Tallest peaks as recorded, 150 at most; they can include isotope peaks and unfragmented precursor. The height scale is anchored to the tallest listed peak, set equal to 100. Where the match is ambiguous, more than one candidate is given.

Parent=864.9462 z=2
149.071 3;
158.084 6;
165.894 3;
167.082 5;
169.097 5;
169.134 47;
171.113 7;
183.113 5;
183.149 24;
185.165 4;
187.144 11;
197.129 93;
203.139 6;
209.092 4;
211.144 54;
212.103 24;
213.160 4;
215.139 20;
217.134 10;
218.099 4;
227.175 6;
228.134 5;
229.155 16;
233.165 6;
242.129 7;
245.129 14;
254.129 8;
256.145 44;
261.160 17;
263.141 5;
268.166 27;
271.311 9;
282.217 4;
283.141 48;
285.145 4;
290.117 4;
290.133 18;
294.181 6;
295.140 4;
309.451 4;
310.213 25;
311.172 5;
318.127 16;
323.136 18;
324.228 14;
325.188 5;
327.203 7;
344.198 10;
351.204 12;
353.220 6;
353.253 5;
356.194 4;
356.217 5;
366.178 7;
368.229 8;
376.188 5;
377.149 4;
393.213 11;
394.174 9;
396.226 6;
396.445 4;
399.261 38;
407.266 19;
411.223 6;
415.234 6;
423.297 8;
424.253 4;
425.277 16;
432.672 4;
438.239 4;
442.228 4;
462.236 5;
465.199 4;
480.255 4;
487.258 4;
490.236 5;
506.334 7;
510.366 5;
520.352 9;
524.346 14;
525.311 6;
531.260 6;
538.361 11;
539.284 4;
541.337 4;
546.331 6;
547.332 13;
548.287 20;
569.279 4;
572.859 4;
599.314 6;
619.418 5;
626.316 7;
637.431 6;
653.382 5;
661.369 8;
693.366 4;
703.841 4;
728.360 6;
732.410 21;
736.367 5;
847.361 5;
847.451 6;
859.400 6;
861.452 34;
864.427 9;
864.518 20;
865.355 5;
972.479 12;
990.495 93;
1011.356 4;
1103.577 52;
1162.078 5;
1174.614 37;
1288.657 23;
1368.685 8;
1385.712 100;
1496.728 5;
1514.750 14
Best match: LTEPNAIEEAIREML
Chance of being right: 99%
PTMs: none
Chemical formula: C74H125N19O26S
Mass error: +0.8 ppm
Intensity explained: 40%
Bond coverage: 11 of 14
Taxon: Caenorhabditis elegans
Neutral mass: 1727.878 Da
Annotation:
| m/z | ion |
|---|---|
| 263.14 | y2 |
| 548.29 | y4 |
| 661.37 | y5 |
| 732.41 | y6 |
| 861.45 | y7 |
| 990.50 | y8 |
| 1103.58 | y9 |
| 1174.61 | y10 |
| 1288.66 | y11 |
| 1385.71 | y12 |
| 693.37 | y12++ |
| 1514.75 | y13 |
| 215.14 | b2 |
| 626.32 | b6 |
| 531.26 | y4-NH3 |
| 972.48 | y8-H2O |
| 1368.69 | y12-NH3 |
| 197.13 | b2-H2O |
| 187.14 | a2 |
| 283.14 | int. PNA |
| 396.23 | int. PNAI |

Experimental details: The analysed material came from Caenorhabditis elegans. The peptides result from digestion with chymotrypsin.